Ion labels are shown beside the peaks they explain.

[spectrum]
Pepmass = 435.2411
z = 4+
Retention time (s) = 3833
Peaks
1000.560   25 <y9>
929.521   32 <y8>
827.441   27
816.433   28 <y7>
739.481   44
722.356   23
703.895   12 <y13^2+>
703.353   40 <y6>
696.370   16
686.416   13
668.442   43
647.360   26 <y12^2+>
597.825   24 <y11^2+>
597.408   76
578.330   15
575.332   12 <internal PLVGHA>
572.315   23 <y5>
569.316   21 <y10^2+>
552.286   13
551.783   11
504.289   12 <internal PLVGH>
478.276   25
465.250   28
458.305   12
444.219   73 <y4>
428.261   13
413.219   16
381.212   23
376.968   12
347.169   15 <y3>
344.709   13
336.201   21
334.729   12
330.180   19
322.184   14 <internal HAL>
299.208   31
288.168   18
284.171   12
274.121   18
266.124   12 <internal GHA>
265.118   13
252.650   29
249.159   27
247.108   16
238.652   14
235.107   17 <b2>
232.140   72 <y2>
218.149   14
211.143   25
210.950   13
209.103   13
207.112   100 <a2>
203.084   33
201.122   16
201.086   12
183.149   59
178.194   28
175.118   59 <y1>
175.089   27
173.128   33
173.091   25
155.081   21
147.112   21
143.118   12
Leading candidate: AYPLVGHALLMKPDGR
Confidence in the match: 0.99
Formula: C79H128N22O20S
Theoretical neutral mass: 1736.9396 Da
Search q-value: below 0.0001
Protein: Cytochrome P450 4V2 (CYP4V2, Q6ZWL3)
Residues: 56-71
Organism: Homo sapiens
Order not shown by the fragments: A1-Y2
Likely also present: MAAPVLLR/2 at m/z 435.77, with b2 at 203.084, b3 at 274.121, y5 at 597.408, y6 at 668.442, y7 at 739.481

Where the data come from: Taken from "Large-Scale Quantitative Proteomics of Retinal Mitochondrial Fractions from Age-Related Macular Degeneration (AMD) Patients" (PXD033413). The analysed material came from Homo sapiens. Conditions of this sample: material: retinal pigment epithelium, organelle-enriched fraction; clinical group: early AMD (Minnesota Grading System stage 2). The protease here was trypsin. The instrument in this experiment was Orbitrap Fusion Lumos.